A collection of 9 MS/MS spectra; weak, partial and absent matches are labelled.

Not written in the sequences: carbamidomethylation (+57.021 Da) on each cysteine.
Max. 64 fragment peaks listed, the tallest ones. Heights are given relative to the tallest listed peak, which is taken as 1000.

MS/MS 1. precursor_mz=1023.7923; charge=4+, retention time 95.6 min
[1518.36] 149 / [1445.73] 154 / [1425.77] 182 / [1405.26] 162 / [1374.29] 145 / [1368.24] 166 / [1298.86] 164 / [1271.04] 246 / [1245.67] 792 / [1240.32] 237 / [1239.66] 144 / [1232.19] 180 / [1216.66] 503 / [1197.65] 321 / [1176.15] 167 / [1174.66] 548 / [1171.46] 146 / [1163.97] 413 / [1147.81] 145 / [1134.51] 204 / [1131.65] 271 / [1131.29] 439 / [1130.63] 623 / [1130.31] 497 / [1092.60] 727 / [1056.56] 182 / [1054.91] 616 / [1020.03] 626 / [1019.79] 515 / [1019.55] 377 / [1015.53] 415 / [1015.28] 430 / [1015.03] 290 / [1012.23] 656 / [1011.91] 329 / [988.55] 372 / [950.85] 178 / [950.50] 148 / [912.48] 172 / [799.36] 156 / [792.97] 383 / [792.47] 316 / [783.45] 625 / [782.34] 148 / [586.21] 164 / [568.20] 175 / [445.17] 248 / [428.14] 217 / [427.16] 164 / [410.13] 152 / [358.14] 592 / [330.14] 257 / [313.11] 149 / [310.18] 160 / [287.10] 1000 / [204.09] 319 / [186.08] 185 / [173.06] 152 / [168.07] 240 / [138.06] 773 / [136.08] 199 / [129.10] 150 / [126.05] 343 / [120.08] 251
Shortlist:
  DGNASGTTLLEALDCILPPTRPTDKPLRLPLQ(+0.98)DVYKI, probability 90%
Peak labels:
m/z 287.10: b3
m/z 1245.67: y33+++
m/z 1092.60: y28+++
m/z 783.45: y20+++
m/z 1054.91: y27+++
m/z 358.14: b4
m/z 1174.66: y20++
m/z 1216.66: y32+++
m/z 1130.31: y29+++
m/z 1163.97: y30+++
m/z 792.97: y13++ isotope
m/z 1019.55: p-NH3++++
m/z 1011.91: y26+++
m/z 1197.65: y31+++
m/z 792.47: y13++
m/z 330.14: a4
m/z 445.17: b5
m/z 428.14: b5-NH3
m/z 136.08: imm(Y)
m/z 427.16: b5-H2O
m/z 586.21: b7-NH3
m/z 310.18: y5-H2O++
m/z 799.36: b9-H2O
m/z 173.06: b2

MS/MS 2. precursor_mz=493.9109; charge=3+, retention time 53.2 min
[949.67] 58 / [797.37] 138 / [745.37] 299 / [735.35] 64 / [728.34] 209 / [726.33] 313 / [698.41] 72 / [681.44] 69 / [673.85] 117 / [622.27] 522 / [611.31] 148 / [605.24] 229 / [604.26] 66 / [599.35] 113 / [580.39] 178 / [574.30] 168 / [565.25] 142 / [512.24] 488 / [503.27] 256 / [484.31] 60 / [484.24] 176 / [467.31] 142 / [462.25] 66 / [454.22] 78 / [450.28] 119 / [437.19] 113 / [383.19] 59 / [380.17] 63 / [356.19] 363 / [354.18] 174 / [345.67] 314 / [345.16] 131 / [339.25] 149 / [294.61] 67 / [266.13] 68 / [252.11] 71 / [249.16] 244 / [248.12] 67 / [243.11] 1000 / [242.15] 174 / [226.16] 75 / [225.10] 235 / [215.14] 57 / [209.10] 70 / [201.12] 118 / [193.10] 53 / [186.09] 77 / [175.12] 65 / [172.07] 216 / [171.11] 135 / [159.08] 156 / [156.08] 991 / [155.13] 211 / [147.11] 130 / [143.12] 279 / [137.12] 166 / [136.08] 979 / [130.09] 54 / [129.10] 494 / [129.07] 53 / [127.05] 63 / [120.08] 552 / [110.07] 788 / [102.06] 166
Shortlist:
  GAHNGQGLGNAFLSH, probability 99%
Peak labels:
m/z 243.11: y2
m/z 156.08: y1
m/z 110.07: imm(H)
m/z 120.08: imm(F)
m/z 622.27: b7
m/z 356.19: y3
m/z 745.37: y7
m/z 143.12: int(GL-CO)
m/z 503.27: y4
m/z 225.10: y2-H2O
m/z 605.24: b7-NH3
m/z 172.07: int(NG)
m/z 728.34: y7-NH3
m/z 574.30: y5
m/z 565.25: b6
m/z 171.11: int(GL)
m/z 201.12: int(LS)
m/z 437.19: b5
m/z 186.09: int(GQ)
m/z 252.11: int(HN)
m/z 209.10: int(AH)
m/z 266.13: b3
m/z 248.12: b3-H2O
m/z 604.26: b7-H2O
m/z 735.35: b8
m/z 380.17: b4
m/z 129.07: b2

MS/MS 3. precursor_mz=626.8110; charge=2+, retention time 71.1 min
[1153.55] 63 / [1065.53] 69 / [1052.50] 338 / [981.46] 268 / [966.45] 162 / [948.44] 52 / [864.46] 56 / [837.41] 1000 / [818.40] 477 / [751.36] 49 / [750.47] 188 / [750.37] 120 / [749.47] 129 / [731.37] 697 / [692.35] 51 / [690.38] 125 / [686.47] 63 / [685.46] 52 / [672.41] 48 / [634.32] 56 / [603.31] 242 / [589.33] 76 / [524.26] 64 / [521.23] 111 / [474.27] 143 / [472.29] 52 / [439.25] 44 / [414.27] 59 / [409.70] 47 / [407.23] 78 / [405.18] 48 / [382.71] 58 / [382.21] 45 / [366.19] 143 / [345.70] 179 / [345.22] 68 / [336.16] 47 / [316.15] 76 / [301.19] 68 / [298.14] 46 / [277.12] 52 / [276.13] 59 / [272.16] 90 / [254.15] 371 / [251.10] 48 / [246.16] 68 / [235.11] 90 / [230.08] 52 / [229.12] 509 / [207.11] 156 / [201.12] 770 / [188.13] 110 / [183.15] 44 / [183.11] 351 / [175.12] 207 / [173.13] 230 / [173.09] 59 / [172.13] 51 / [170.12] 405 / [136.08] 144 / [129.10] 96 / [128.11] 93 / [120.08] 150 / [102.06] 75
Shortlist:
  VTAYSPLGSSDR, probability 99%
Peak labels:
m/z 201.12: b2
m/z 731.37: y7
m/z 818.40: y8
m/z 254.15: b3-H2O
m/z 183.11: b2-H2O
m/z 1052.50: y10
m/z 981.46: y9
m/z 173.13: a2
m/z 175.12: y1
m/z 207.11: int(AY-CO)
m/z 136.08: imm(Y)
m/z 366.19: y7++
m/z 521.23: y5
m/z 235.11: int(AY)
m/z 272.16: b3
m/z 1153.55: y11
m/z 173.09: int(TA)
m/z 634.32: y6
m/z 251.10: int(YS)
m/z 409.70: y8++
m/z 336.16: int(TAY)

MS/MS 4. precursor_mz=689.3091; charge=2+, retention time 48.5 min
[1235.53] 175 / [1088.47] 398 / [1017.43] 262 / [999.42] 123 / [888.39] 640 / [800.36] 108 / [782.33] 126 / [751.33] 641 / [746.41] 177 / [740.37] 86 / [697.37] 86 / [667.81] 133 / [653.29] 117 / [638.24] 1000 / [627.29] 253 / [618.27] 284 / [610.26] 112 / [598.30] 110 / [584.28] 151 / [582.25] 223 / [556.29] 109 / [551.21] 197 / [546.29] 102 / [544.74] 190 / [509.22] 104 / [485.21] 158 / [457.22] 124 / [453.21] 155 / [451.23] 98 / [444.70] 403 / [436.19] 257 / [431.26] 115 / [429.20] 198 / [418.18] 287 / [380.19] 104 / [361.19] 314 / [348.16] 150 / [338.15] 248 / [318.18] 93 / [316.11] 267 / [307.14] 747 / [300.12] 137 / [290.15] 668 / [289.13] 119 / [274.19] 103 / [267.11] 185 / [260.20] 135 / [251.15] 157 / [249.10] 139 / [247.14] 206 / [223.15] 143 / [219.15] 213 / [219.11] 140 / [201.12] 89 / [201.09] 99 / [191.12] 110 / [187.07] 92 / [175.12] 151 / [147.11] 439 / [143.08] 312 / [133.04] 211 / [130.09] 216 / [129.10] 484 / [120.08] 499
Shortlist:
  (+43.01)-VFAEHISDECK, probability 99%
Peak labels:
m/z 638.24: y5
m/z 307.14: y2
m/z 290.15: b2
m/z 751.33: y6
m/z 888.39: y7
m/z 120.08: imm(F)
m/z 129.10: y1-H2O
m/z 147.11: y1
m/z 444.70: y7++
m/z 1088.47: y9
m/z 361.19: b3
m/z 143.08: b1
m/z 418.18: y3-H2O
m/z 618.27: y10++
m/z 1017.43: y8
m/z 436.19: y3
m/z 627.29: b5
m/z 338.15: int(AEH)
m/z 130.09: y1-NH3
m/z 133.04: imm(C(cam))
m/z 551.21: y4
m/z 544.74: y9++
m/z 267.11: int(EH)
m/z 1235.53: y10
m/z 485.21: int(FAEH)
m/z 251.15: int(HI)
m/z 453.21: int(HISD)
m/z 348.16: int(FAE)
m/z 223.15: int(HI-CO)
m/z 219.11: int(FA)
m/z 249.10: int(EH-H2O)
m/z 999.42: y8-H2O
m/z 289.13: y2-H2O
m/z 191.12: int(FA-CO)
m/z 509.22: y8++
m/z 380.19: int(EHI)
m/z 201.09: int(AE)
m/z 451.23: int(AEHI)
m/z 201.12: int(IS)
m/z 740.37: b6

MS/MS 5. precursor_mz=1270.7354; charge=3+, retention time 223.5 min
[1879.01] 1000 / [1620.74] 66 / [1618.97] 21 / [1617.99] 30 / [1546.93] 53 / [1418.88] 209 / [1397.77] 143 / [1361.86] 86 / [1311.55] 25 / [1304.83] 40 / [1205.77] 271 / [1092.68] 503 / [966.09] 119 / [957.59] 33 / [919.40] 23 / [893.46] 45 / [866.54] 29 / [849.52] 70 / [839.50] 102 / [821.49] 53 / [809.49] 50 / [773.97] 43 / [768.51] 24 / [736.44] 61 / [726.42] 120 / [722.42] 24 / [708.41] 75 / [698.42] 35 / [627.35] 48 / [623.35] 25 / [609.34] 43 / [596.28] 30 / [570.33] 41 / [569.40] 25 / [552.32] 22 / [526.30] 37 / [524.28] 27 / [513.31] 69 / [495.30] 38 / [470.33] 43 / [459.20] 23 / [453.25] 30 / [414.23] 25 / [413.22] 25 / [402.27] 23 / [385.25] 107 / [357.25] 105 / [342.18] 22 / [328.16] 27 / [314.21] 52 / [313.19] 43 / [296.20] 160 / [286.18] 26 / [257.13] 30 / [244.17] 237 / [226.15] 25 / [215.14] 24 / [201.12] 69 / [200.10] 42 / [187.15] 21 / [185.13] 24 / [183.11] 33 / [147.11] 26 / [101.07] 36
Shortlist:
  (+43.01)-QLAIRNDEELN(+0.98)KLLGKVTIAQGGVLPNIQAVLLPK, probability 35%
  (+43.01)-QLAIRN(+0.98)DEELNKLLGKVTIAQGGVLPNIQAVLLPK, probability 30%
  (+43.01)-QLAIRNDEELNKLLGKVTIAQGGVLPNIQAVLLPK isolated at M+1, probability 15%
  (+43.01)-Q(+0.98)LAIRNDEELNKLLGKVTIAQGGVLPNIQAVLLPK, probability 5%
Peak labels, taking the likeliest candidate:
m/z 1092.68: y10
m/z 1205.77: y11
m/z 244.17: y2
m/z 1418.88: y14
m/z 296.20: int(VTI-H2O)
m/z 966.09: y19++
m/z 385.25: int(VTIA)
m/z 357.25: y3
m/z 1361.86: y13
m/z 1546.93: y15
m/z 314.21: int(VTI)
m/z 809.49: y16++
m/z 313.19: b5++
m/z 773.97: y15++
m/z 470.33: y4
m/z 1304.83: y12
m/z 101.07: imm(Q)
m/z 957.59: y19-NH3++
m/z 453.25: int(PNIQ)
m/z 257.13: int(AQG)
m/z 1617.99: y16
m/z 147.11: y1
m/z 286.18: int(TIA)
m/z 226.15: y2-H2O
m/z 623.35: int(PNIQAV)
m/z 414.23: int(TIAQ)
m/z 569.40: y5
m/z 768.51: y7
m/z 342.18: int(QGGV)

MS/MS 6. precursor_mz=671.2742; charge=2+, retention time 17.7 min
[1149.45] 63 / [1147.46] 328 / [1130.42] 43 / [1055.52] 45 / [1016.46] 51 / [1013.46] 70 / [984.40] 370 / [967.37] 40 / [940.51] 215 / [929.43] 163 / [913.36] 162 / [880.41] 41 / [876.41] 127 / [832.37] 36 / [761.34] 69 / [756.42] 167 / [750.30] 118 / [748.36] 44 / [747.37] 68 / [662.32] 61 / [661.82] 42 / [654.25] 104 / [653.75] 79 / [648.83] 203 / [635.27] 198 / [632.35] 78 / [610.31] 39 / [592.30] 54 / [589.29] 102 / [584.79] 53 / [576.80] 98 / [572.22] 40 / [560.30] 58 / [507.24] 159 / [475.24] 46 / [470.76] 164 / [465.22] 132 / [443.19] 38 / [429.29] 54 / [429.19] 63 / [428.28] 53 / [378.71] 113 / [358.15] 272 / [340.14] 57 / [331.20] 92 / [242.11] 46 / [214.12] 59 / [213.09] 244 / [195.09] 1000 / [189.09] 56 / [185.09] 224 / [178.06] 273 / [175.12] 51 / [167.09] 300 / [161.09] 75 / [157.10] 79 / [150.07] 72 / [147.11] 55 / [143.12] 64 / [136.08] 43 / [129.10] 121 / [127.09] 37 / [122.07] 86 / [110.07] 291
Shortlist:
  GHYAYDCHRY, probability 99%
Peak labels:
m/z 195.09: b2
m/z 984.40: y7
m/z 1147.46: y8
m/z 167.09: a2
m/z 110.07: imm(H)
m/z 358.15: b3
m/z 635.27: y4
m/z 913.36: y6
m/z 750.30: y5
m/z 429.19: b4
m/z 340.14: b3-H2O
m/z 475.24: y3
m/z 136.08: imm(Y)
m/z 572.22: b9-NH3++
m/z 967.37: y7-NH3
Apparently also in the isolation window: GLGPSPAGDGPSGSGK, 2+, precursor 670.82. Ions: y1 147.11, y7 589.29, y9 761.34, y10 832.37, y11 929.43, y12 1016.46

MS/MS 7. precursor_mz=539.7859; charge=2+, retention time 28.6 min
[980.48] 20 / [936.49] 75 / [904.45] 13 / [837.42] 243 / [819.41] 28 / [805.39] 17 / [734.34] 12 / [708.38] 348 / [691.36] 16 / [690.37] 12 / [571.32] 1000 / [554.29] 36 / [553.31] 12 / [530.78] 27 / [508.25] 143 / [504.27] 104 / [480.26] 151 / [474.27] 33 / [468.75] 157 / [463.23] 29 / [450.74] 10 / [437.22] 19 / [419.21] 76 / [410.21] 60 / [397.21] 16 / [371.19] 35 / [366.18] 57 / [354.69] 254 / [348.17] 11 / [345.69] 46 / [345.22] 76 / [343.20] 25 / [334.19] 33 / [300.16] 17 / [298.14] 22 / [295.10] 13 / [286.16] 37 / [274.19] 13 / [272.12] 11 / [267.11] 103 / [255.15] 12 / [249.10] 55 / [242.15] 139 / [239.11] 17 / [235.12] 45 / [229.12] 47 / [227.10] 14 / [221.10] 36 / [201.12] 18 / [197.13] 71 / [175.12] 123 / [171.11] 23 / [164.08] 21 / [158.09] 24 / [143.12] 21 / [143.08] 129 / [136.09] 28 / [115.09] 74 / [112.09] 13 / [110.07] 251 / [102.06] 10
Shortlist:
  AAVEHPEAVR, probability 99%
Peak labels:
m/z 571.32: y5
m/z 708.38: y6
m/z 354.69: y6++
m/z 110.07: imm(H)
m/z 837.42: y7
m/z 468.75: y8++
m/z 480.26: a5
m/z 508.25: b5
m/z 242.15: b3
m/z 143.08: b2
m/z 175.12: y1
m/z 504.27: y9++
m/z 267.11: int(EH)
m/z 345.22: y3
m/z 419.21: y7++
m/z 936.49: y8
m/z 115.09: a2
m/z 410.21: y7-H2O++
m/z 366.18: int(VEH)
m/z 249.10: int(EH-H2O)
m/z 229.12: int(VE)
m/z 345.69: y6-H2O++
m/z 235.12: int(HP)
m/z 286.16: y5++
m/z 554.29: y5-NH3
m/z 371.19: b4
m/z 474.27: y4
m/z 463.23: int(VEHP)
m/z 819.41: y7-H2O
m/z 530.78: p-H2O++
m/z 343.20: a4
m/z 158.09: y1-NH3
m/z 171.11: int(AV)
m/z 298.14: int(PEA)
m/z 143.12: int(AV-CO)
m/z 437.22: int(AVEH)
m/z 201.12: int(VE-CO)
m/z 300.16: int(AVE)
m/z 805.39: b8
m/z 239.11: int(EH-CO)
m/z 397.21: int(PEAV)
m/z 691.36: y6-NH3
m/z 227.10: int(PE)
m/z 904.45: b9
m/z 274.19: y2
m/z 112.09: imm(R-NH3)
m/z 553.31: y5-H2O
m/z 734.34: b7
m/z 690.37: y6-H2O
m/z 348.17: int(VEH-H2O)
m/z 102.06: imm(E)

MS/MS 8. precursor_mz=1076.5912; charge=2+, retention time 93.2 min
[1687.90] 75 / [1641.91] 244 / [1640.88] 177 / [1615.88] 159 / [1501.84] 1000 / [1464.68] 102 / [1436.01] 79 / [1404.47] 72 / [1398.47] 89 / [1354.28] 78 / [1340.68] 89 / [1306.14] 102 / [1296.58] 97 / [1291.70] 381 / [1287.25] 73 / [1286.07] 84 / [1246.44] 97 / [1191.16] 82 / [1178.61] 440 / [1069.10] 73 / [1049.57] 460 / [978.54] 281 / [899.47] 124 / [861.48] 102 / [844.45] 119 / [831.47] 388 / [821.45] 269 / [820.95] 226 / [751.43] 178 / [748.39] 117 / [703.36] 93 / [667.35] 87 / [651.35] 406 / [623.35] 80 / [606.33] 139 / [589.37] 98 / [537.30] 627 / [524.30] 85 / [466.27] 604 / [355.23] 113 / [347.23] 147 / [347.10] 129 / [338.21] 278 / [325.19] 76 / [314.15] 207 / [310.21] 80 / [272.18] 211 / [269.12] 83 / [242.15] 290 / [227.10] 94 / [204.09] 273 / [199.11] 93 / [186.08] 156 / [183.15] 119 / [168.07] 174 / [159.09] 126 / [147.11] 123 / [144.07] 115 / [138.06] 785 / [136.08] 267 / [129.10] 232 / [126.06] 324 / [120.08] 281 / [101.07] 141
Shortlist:
  (-17.03)-QLLQANPILEAFGNAKTVKN, probability 99%
Peak labels:
m/z 1501.84: y14
m/z 537.30: b5
m/z 466.27: b4
m/z 1049.57: y10
m/z 1178.61: y11
m/z 651.35: b6
m/z 831.47: y8
m/z 1291.70: y12
m/z 242.15: int(LQ)
m/z 978.54: y9
m/z 120.08: imm(F)
m/z 338.21: b3
m/z 314.15: int(QAN)
m/z 751.43: y14++
m/z 1615.88: y15
m/z 101.07: imm(Q)
m/z 899.47: y17-NH3++
m/z 844.45: b8-NH3
m/z 748.39: b7
m/z 355.23: int(LLQ)
m/z 861.48: b8
m/z 589.37: y5
m/z 524.30: int(PILEA)
m/z 623.35: a6
m/z 310.21: a3
m/z 325.19: int(NPI)

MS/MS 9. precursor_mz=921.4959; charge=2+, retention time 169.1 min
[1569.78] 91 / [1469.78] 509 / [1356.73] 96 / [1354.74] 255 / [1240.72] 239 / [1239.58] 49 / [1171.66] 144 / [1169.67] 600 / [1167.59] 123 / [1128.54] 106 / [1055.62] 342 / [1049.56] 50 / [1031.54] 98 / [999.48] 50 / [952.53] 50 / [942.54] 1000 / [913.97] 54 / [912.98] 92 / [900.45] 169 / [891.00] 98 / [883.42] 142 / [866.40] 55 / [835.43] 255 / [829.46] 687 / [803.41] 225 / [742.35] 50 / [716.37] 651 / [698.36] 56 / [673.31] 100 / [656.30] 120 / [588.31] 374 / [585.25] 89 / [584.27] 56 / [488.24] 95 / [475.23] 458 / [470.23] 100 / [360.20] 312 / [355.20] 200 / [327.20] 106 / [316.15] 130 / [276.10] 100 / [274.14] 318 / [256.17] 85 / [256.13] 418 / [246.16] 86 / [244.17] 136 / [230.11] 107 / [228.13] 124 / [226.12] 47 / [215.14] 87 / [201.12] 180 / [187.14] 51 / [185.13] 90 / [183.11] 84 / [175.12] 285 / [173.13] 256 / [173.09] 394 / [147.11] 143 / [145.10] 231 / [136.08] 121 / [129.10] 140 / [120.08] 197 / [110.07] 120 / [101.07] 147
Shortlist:
  TATVDNANILLQIDNAR, probability 99%
Peak labels:
m/z 942.54: y8
m/z 829.46: y7
m/z 716.37: y6
m/z 1169.67: y10
m/z 1469.78: y13
m/z 475.23: y4
m/z 256.13: b3-H2O
m/z 173.09: b2
m/z 588.31: y5
m/z 1055.62: y9
m/z 274.14: b3
m/z 360.20: y3
m/z 175.12: y1
m/z 173.13: int(TV-CO)
m/z 1354.74: y12
m/z 1240.72: y11
m/z 145.10: a2
m/z 355.20: b4-H2O
m/z 201.12: int(TV)
m/z 900.45: b9
m/z 101.07: imm(Q)
m/z 883.42: b9-NH3
m/z 316.15: int(TVD)
m/z 228.13: int(NI)
m/z 656.30: b7-NH3
m/z 470.23: b5-H2O
m/z 673.31: b7
m/z 488.24: b5
m/z 912.98: p-NH3++
m/z 585.25: b6-NH3
m/z 246.16: y2
m/z 183.11: int(TV-H2O)
m/z 698.36: y6-H2O
m/z 584.27: b6-H2O

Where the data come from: The biological material was derived from Homo sapiens. The fragmentation method was HCD.